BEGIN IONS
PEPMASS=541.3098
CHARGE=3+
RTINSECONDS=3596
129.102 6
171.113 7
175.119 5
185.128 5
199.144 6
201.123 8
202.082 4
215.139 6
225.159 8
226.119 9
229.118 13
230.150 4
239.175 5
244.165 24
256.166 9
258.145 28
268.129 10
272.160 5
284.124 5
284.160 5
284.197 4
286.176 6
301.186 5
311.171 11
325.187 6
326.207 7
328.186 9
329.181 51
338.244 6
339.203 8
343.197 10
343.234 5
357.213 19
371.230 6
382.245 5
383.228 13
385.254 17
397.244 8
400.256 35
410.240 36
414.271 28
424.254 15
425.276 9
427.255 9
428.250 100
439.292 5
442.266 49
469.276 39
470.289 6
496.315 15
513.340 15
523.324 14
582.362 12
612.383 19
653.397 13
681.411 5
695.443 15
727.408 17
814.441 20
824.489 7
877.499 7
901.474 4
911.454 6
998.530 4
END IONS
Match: VEVVVSNAELIPQPK (confidence 0.99)
Molecular formula: C73H124N18O23; Monoisotopic mass: 1620.9087 Da; Precursor mass error: -0.7 ppm; Matched intensity: 16%; Species: Sordaria macrospora
Annotated peaks: 244.165 y2 +PK; 469.276 y4 +PQ; 582.362 y5 +I; 695.443 y6 +L; 824.489 y7 +E; 229.118 b2 +VE; 328.186 b3 +V; 427.255 b4 +V; 129.102 y1-H2O; 201.123 a2

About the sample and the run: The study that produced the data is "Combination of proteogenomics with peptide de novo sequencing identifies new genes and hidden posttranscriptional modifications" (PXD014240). Species sampled: Sordaria macrospora. Experimental condition: strain: R19027 (wild type); genotype: wild type; genome: PRJNA391581; material: mycelium; time: 7 days; medium: BMM liquid medium; method: trypsin digestion, pH 8. The sample was digested using trypsin.